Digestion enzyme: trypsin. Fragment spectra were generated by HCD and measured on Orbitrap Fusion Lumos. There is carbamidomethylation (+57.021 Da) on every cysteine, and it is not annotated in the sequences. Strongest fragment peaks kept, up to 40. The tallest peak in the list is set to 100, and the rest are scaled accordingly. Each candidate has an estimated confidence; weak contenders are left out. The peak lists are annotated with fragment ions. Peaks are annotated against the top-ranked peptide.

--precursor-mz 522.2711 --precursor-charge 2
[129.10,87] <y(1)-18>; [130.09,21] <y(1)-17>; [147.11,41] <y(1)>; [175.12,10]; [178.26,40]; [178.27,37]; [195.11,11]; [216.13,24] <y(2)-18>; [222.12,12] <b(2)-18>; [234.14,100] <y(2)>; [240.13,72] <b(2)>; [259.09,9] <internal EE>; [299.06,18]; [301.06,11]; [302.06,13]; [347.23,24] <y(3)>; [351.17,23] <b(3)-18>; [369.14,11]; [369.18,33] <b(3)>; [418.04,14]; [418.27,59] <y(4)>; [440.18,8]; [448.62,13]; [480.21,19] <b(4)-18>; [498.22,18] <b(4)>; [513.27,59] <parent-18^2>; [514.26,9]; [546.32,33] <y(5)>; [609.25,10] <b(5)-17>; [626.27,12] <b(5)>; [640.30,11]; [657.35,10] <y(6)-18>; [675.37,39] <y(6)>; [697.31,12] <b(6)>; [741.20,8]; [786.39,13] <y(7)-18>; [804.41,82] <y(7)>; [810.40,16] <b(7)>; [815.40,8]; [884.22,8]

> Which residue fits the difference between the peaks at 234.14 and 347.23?
Peak-to-peak difference 113.09; matches leucine or isoleucine (L/I), residue mass 113.08.

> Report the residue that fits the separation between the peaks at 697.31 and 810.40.
Peak-to-peak difference 113.09; matches leucine or isoleucine (L/I), residue mass 113.08.

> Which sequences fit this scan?
- (-17.03)-QKEEQALSK 0.99

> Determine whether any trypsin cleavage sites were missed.
The enzyme failed to cut after K2, giving a count of 1.

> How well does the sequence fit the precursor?
From the calculated m/z, 522.2720, an error of -1.8 ppm follows.